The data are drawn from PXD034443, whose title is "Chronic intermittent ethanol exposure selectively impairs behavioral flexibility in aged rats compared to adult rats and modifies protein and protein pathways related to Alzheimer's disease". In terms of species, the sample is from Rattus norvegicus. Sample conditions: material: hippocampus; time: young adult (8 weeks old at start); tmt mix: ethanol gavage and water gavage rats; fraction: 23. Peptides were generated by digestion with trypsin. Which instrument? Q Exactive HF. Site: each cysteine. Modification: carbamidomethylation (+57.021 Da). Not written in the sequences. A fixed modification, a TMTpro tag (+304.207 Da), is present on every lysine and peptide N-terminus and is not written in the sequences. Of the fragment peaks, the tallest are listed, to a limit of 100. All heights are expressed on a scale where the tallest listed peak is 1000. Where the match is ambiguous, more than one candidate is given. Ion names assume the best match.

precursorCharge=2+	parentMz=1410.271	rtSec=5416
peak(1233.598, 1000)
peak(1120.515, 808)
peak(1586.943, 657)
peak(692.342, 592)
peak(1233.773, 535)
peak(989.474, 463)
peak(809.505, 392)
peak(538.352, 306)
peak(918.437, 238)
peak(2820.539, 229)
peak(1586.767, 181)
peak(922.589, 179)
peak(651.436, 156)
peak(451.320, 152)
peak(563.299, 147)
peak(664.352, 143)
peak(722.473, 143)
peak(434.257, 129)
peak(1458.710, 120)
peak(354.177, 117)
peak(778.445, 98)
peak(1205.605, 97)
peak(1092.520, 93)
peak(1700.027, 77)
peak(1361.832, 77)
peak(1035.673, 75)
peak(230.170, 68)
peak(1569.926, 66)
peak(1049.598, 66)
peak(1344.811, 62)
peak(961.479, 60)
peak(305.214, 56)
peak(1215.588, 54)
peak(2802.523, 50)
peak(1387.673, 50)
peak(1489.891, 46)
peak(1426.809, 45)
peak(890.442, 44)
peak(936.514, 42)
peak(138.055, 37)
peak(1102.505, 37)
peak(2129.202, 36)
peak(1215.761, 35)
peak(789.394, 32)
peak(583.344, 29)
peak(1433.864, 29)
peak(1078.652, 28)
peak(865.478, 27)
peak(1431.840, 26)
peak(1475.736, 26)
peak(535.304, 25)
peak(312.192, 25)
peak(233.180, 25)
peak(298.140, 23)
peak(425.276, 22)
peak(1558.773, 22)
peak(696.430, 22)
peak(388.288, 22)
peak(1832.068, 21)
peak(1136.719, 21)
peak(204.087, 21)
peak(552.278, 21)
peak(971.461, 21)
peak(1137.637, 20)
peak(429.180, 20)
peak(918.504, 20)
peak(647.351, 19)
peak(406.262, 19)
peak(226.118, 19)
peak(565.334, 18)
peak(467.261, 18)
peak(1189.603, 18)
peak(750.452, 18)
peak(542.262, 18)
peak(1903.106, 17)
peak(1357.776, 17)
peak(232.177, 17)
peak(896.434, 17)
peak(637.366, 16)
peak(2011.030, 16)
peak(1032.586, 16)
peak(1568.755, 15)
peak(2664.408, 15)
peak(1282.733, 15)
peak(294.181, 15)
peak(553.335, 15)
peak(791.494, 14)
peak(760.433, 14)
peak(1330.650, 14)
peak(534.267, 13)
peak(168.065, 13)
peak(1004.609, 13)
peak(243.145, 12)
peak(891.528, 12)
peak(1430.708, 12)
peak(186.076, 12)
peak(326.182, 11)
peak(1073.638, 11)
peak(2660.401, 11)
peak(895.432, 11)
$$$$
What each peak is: b8+ 1233.598, b7+ 1120.515, y13+ 1586.943, b3+ 692.342, y9+ 1233.773, b6+ 989.474, y5+ 809.505, y2+ 538.352, b5+ 918.437, b12+ 1586.767, y6+ 922.589, y3+ 651.436, y1+ 451.320, b2+ 563.299, a3+ 664.352, y4+ 722.473, b1+ 434.257, b11+ 1458.710, PGAQ internal 354.177, a8+ 1205.605, a7+ 1092.520, y14+ 1700.027, y10+ 1361.832, y7+ 1035.673, y13-NH3+ 1569.926, y10-NH3+ 1344.811, a6+ 961.479, intact tag 305.214, b8-H2O+ 1215.588, b10+ 1387.673, y12+ 1489.891, a5+ 890.442, b7-H2O+ 1102.505, y9-H2O+ 1215.761, b4+ 789.394, PTLISA internal 583.344, a2+ 535.304, PTL internal 312.192, PEA internal 298.140, PTLI internal 425.276, a12+ 1558.773, y8+ 1136.719, PGAQPT internal 552.278, b6-H2O+ 971.461, PEAM internal 429.180, a1+ 406.262, QP internal 226.118, PEAML internal 542.262, b16+ 2011.030, b12-H2O+ 1568.755, PTL-H2O internal 294.181, y5-H2O+ 791.494, b9+ 1330.650, a11+ 1430.708
Candidate: EEEPEAMLPGAQPTLISAISK
Probability: 99%
Runners-up: -
Chemical formula: C112[13C]14H209N25[15N]4O40S | Calculated monoisotopic mass: 2818.5283 Da | Bond coverage: 20 of 20 | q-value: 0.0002 | Protein's organism: Rattus norvegicus | Observed mass: 2818.527 Da